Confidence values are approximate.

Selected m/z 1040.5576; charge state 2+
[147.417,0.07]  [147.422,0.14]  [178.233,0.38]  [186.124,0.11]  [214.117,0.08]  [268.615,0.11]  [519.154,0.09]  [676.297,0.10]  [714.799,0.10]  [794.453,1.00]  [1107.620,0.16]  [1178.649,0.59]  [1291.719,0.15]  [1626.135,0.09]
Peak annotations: 186.124: a2 | 214.117: b2 | 676.297: b6 | 794.453: y7 | 1107.620: y10 | 1178.649: y11 | 1291.719: y12
Best candidate: NVFDEAILAALEPPEPARK [90%]
Modifications: none
Elemental formula: C94H150N24O29
Theoretical neutral mass: 2079.1001 Da
Mass error: +0.3 ppm
Intensity explained: 69%
Cleavages seen: 6 of 18
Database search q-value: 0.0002
Observed mass: 2079.101 Da

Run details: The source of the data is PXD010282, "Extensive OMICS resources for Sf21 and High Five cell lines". Species in the dataset: Spodoptera frugiperda and Trichoplusia ni. Recorded for this sample: strain: High Five; material: cells; extract: tryptic peptides, high pH reversed-phase prefractionated; method: MaxQuant Andromeda peak list, HCD FTMS. For digestion, trypsin was used. Fragments with a clear isotope pattern were recalculated as singly charged ions.